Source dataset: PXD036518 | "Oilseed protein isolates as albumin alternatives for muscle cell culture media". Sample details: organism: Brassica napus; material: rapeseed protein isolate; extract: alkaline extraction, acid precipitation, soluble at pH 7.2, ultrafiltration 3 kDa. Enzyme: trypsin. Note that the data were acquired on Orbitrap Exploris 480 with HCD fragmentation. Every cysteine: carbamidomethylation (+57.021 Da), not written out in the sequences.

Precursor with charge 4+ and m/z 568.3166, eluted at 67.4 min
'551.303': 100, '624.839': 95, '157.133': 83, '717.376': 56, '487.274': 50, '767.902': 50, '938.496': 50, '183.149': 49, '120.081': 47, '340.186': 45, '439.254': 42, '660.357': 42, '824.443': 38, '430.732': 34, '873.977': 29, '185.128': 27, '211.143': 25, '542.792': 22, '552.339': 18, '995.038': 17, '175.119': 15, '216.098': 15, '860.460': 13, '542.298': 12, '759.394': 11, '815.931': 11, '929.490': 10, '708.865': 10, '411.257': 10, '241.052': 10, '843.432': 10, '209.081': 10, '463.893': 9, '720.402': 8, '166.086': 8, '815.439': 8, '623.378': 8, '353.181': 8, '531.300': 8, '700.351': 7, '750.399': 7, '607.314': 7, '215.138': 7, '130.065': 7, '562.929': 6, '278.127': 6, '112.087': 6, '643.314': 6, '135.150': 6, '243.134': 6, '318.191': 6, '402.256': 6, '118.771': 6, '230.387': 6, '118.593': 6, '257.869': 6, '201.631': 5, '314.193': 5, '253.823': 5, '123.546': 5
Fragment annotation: {"imm R-NH3": 112.087, "imm F": 120.081, "a2": 157.133, "y1": 175.119, "internal-LP-CO": 183.149, "b2": 185.128, "y3++": 201.631, "internal-LP": 211.143, "internal-IT": 215.138, "internal-TN": 216.098, "internal-LE": 243.134, "y2-NH3": 314.193, "internal-PLE": 340.186, "y3": 402.256, "y7++": 430.732, "internal-PLEV": 439.254, "y8++": 487.274, "y4": 531.300, "y9-H2O++": 542.298, "y9-NH3++": 542.792, "y9++": 551.303, "internal-PLEVI": 552.339, "b6": 623.378, "y10++": 624.839, "y5-NH3": 643.314, "y11++": 660.357, "y12-NH3++": 708.865, "y12++": 717.376, "y13-NH3++": 759.394, "y13++": 767.902, "y14-H2O++": 815.439, "y14-NH3++": 815.931, "y14++": 824.443, "y7-NH3": 843.432, "y7": 860.460, "y15++": 873.977, "y16-H2O++": 929.490, "y16++": 938.496, "y17++": 995.038}
Suggested sequence: ALPLEVITNAFQISLEEARR 0.50; ALPLEVLTNAFQISLEEARR 0.50
Observed mass: 2269.237 Da